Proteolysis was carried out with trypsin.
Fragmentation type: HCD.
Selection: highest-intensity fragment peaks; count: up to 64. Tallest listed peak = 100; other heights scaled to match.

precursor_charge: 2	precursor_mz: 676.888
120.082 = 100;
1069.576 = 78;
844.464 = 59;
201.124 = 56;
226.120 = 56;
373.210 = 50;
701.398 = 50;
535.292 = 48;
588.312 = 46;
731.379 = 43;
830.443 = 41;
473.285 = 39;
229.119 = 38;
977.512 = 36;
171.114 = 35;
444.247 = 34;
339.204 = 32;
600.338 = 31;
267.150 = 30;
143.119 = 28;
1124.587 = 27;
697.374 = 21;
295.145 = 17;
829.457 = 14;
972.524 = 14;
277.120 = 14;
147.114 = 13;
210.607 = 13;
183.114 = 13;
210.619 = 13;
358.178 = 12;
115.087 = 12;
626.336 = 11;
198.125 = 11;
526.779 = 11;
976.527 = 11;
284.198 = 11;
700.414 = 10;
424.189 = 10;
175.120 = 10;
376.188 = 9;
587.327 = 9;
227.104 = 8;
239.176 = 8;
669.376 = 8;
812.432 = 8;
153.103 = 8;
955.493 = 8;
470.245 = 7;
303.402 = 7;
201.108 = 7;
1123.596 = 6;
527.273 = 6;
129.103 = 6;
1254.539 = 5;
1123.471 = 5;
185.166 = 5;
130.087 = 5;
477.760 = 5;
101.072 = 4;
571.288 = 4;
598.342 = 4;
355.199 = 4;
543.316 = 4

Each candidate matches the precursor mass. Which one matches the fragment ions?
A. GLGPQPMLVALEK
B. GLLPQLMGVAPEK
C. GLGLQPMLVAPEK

Option B, GLLPQLMGVAPEK. Matched fragment ions of the b and y series: 2 for A, 12 for B and 6 for C.

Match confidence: 99%
Fragment ions: 147.11 [y1 +K] | 373.21 [y3 +PE] | 444.25 [y4 +A] | 543.32 [y5 +V] | 600.34 [y6 +G] | 731.38 [y7 +M] | 844.46 [y8 +L] | 972.52 [y9 +Q] | 1069.58 [y10 +P] | 535.29 [y10^2+] | 171.11 [b2 +GL] | 284.20 [b3 +L] | 129.10 [y1-H2O] | 130.09 [y1-NH3] | 355.20 [y3-H2O] | 955.49 [y9-NH3] | 477.76 [y9-H2O^2+] | 526.78 [y10-NH3^2+] | 153.10 [b2-H2O] | 143.12 [a2] | 339.20 [int(LPQ)] | 470.25 [int(PQLM)] | 626.34 [int(PQLMGV)] | 101.07 [Q immonium]
Probably mixed in: EVFFELNGQLR, 2+, precursor 676.36. Ions: 175.12 [y1] | 229.12 [b2] | 376.19 [b3] | 473.29 [y4] | 587.33 [y5] | 700.41 [y6] | 829.46 [y7] | 976.53 [y8] | 1123.60 [y9]